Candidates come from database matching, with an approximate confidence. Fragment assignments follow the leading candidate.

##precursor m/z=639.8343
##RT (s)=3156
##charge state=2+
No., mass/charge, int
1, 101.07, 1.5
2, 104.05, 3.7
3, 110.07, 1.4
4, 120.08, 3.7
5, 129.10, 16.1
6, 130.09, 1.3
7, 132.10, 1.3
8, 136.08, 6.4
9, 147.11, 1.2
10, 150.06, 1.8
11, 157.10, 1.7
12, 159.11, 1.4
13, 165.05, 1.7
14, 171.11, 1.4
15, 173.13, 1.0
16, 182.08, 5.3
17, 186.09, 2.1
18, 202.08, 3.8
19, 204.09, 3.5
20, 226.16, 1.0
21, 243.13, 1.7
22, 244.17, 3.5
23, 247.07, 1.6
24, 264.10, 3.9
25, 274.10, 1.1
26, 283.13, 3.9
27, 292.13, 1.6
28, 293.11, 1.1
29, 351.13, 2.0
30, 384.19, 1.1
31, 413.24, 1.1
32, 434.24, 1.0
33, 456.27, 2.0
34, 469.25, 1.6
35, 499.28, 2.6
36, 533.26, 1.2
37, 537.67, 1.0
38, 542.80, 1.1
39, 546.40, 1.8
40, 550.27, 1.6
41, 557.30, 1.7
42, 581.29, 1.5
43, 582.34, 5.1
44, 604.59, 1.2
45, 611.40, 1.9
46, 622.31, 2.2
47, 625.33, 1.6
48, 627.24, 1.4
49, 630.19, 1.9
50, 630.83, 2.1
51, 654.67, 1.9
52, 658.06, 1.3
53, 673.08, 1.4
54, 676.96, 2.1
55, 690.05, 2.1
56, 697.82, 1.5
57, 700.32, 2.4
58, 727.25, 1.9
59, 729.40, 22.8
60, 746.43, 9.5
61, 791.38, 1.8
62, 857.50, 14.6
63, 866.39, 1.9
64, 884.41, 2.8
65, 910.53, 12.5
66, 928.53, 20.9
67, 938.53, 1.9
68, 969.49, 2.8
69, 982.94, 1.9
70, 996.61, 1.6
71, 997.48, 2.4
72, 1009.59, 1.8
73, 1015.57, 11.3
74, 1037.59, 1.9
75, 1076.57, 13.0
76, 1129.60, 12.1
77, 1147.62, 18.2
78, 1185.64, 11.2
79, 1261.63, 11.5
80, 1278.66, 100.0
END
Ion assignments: 150.06 y1, 264.10 y2, 351.13 y3, 550.27 y5, 469.25 b4, 582.34 b5, 729.40 b6, 857.50 b7, 928.53 b8, 1015.57 b9, 1129.60 b10, 247.07 y2-NH3, 1076.57 y9-H2O, 910.53 b8-H2O, 499.28 b9-H2O 2+, 157.10 a2, 630.83 parent-H2O 2+, 1278.66 parent, 101.07 Imm-Q, 104.05 Imm-M, 120.08 Imm-F
Possible peptides:
#1 SPRQLFKASNM, 99%
Modifications: none; Molecular formula: C55H91N17O16S; Calculated monoisotopic mass: 1277.6550 Da; Error: -0.8 ppm; Intensity explained: 58%; Precursor neutral mass: 1277.654 Da

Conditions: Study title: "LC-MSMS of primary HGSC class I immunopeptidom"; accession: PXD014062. Organism of origin: Homo sapiens. Sample details: material: ovarian tumor tissue; clinical group: high-grade serous ovarian carcinoma; extract: MHC class I immunoprecipitated peptides (W6/32). Protease treatment was omitted before the peptides were measured. The mass spectrometer was Q Exactive HF.